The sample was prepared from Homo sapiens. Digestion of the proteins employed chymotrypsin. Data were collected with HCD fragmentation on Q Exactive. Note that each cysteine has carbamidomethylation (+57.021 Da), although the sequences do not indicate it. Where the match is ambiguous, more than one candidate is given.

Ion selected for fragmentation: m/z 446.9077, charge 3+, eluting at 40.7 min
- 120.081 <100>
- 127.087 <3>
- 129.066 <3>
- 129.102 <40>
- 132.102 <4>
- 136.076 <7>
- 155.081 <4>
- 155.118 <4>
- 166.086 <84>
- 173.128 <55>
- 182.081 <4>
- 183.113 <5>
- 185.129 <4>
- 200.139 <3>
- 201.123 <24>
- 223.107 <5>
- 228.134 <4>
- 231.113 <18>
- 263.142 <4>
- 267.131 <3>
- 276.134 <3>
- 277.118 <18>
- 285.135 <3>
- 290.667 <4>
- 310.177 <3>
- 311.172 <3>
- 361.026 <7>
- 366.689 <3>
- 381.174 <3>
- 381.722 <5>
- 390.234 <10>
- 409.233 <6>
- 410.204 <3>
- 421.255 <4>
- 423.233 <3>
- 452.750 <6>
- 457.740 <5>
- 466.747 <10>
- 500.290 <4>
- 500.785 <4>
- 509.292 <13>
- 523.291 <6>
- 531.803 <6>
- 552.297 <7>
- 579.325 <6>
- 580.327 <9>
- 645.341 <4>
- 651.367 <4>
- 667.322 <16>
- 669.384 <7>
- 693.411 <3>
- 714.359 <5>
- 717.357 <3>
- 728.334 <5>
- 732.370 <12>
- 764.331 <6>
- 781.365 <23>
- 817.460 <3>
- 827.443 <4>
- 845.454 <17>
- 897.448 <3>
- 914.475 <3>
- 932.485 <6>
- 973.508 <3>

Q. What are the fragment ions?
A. y1 166.086 | b2 201.123 | b6 732.370 | b6++ 366.689 | b7 845.454 | b7++ 423.233 | b8 932.485 | b8++ 466.747 | b9++ 523.291 | y2-H2O 276.134 | y2-NH3 277.118 | b2-H2O 183.113 | b6-H2O 714.359 | b7-H2O 827.443 | b8-H2O 914.475 | b8-H2O++ 457.740 | a2 173.128 | a7 817.460 | F immonium 120.081

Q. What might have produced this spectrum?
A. SLKKCDISLQF
P(correct): 0.99
Lower-ranked matches: none

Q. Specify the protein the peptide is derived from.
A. X-ray repair cross-complementing protein 5 (XRCC5, P13010), residues 153 to 163.

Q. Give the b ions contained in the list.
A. b2, b6, b7, b8 and b9.